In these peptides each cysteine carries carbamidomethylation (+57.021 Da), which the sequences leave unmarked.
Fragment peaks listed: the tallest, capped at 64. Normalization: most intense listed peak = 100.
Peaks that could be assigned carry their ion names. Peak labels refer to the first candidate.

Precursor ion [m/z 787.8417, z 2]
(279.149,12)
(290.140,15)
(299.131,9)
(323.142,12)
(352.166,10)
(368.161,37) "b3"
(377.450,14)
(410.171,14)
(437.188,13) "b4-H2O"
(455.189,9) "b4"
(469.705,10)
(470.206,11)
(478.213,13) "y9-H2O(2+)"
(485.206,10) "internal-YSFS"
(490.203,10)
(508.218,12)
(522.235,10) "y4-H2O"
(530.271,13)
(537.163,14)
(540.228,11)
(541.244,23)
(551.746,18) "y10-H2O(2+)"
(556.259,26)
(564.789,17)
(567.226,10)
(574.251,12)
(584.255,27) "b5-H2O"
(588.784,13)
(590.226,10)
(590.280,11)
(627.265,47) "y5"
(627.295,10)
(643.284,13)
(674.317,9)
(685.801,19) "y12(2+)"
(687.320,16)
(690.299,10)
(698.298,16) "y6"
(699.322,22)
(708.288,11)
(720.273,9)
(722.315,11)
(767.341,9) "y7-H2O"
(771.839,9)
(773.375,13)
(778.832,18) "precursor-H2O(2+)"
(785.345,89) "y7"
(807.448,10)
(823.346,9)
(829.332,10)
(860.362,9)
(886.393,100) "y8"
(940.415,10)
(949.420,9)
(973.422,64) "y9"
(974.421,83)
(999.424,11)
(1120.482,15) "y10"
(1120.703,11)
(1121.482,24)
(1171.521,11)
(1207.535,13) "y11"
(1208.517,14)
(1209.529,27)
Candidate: GFYSFSTSASYSDR (very high)
Chemical formula: C70H95N17O25; Calculated mass: 1573.6685 Da; Share of listed intensity explained: 44%; Cleavages seen: 8 of 13; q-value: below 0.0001; Organism: Flavobacterium johnsoniae; Order not fixed by the main ion series: G1-F2, S10-R14

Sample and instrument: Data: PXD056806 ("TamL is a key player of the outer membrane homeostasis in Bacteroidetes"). The sample derives from Flavobacterium johnsoniae. Recorded for this sample: medium: CYE medium. Peptides were produced with trypsin as the protease. What were the spectra measured on? timsTOF Pro.